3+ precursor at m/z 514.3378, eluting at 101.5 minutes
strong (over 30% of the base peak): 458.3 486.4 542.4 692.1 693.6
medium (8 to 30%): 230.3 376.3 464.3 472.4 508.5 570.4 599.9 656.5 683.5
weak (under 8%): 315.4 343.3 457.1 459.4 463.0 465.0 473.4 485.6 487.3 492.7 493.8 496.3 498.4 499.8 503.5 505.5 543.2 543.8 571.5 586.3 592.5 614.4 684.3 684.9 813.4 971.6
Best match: (tmt)-LDGVK(tmt)PPK(tmt)
Assignment confidence: near certain, 99%
Other possibilities: none in contention
Modifications: a TMT 6/10/11-plex tag on the N-terminus, a TMT 6/10/11-plex tag on K5 and a TMT 6/10/11-plex tag on K8; Mass error: -2.7 ppm; Backbone bonds with an ion: 5 of 7; Observed mass: 1539.992 Da
Fragment assignments:
y_6(2+): 542.4
b_5(2+): 486.4
b_2: 458.3
y_3: 570.4
y_4(2+): 464.3
y_1: 376.3
y_7(2+): 599.9
precursor-18(3+): 508.5
b_4: 614.4
y_3+i: 571.5
b_1: 343.3
b_2+i: 459.4
b_5: 971.6

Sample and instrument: Proteins were proteolysed with trypsin. Measured on Orbitrap Fusion Lumos (CID). MS2 resolution: low (0.5 m/z tolerance).